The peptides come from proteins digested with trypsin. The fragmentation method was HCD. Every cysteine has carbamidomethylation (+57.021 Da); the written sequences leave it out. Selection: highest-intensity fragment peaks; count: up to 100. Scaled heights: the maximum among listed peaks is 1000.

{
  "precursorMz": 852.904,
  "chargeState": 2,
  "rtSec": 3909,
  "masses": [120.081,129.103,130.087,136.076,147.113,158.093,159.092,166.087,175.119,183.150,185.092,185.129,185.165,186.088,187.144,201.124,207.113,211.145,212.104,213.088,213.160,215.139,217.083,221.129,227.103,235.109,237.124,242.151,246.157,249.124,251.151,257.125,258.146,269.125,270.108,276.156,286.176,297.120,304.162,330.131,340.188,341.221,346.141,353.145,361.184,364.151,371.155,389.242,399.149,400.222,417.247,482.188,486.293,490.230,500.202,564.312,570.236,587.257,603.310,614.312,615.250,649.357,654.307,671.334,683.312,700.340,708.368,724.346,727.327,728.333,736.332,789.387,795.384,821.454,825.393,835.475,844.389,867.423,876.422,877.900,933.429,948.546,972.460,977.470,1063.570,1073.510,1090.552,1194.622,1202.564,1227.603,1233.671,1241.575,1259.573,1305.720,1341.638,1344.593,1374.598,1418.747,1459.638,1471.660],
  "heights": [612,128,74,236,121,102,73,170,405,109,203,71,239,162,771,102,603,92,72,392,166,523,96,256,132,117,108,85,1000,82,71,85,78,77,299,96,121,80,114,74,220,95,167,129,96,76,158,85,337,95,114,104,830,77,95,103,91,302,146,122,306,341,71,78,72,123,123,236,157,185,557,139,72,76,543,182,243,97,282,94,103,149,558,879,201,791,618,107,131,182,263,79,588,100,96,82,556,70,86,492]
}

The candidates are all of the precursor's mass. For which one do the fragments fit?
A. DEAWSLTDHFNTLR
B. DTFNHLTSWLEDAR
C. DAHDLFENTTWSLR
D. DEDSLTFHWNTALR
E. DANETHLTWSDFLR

Option B. Matching the b and y ions to the spectrum gives 2 for A, 19 for B, 2 for C, 2 for D and 2 for E.

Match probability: 99%
Fragment assignments:
m/z 120.081: F immonium
m/z 158.093: y1-NH3
m/z 159.092: W immonium
m/z 175.119: y1
m/z 217.083: b2
m/z 246.157: y2
m/z 346.141: b3-H2O
m/z 361.184: y3
m/z 364.151: b3
m/z 490.230: y4
m/z 587.257: a5
m/z 603.310: y5
m/z 614.312: y10++
m/z 615.250: b5
m/z 671.334: y11++
m/z 700.340: a6
m/z 728.333: b6
m/z 789.387: y6
m/z 795.384: y13++
m/z 844.389: precursor-NH3++
m/z 876.422: y7
m/z 977.470: y8
m/z 1073.510: y9-NH3
m/z 1090.552: y9
m/z 1227.603: y10
m/z 1341.638: y11
m/z 1459.638: b12
Another precursor seems to contribute: TLANAGLDLSVYPLEK, 2+, precursor 852.47. Ions: y1 147.113, b2 215.139, y2 276.156, b3 286.176, y3 389.242, b4 400.222, y4 486.293, y5 649.357, y8 948.546, y9 1063.570, y11 1233.671, y13 1418.747